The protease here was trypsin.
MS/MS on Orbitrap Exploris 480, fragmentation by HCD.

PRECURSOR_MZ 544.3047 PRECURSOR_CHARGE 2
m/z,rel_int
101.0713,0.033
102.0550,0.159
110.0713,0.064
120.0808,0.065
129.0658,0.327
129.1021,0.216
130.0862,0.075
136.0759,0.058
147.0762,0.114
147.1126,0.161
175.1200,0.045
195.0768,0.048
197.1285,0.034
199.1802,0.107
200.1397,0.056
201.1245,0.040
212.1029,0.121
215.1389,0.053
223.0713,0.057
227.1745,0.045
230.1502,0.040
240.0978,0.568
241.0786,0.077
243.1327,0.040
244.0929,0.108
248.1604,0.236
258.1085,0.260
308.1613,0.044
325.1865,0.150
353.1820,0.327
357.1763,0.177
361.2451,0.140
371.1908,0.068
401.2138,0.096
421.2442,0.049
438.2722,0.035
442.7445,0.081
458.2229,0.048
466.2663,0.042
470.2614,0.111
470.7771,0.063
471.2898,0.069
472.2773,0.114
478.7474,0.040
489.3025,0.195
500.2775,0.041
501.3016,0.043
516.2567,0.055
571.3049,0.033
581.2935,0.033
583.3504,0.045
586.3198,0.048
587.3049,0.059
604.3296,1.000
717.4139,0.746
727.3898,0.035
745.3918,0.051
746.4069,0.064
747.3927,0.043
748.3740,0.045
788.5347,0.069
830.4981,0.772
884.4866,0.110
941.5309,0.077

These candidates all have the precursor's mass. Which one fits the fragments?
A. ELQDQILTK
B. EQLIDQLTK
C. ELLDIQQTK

EQLIDQLTK, candidate B. Counting the matched b and y ions gives 6 for A, 9 for B and 3 for C.

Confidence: 99%
Labelled peaks: 147.1126 y1, 248.1604 y2, 361.2451 y3, 489.3025 y4, 604.3296 y5, 717.4139 y6, 830.4981 y7, 258.1085 b2, 371.1908 b3, 129.1021 y1-H2O, 130.0862 y1-NH3, 230.1502 y2-H2O, 471.2898 y4-H2O, 472.2773 y4-NH3, 586.3198 y5-H2O, 587.3049 y5-NH3, 941.5309 y8-NH3, 470.7771 y8-H2O(2+), 240.0978 b2-H2O, 241.0786 b2-NH3, 353.1820 b3-H2O, 466.2663 b4-H2O, 581.2935 b5-H2O, 102.0550 a1, 197.1285 int(LT-H2O), 199.1802 int(LI-CO), 215.1389 int(LT), 227.1745 int(LI), 244.0929 int(DQ), 357.1763 int(IDQ), 458.2229 int(DQLT), 470.2614 int(QLID), 101.0713 imm. Q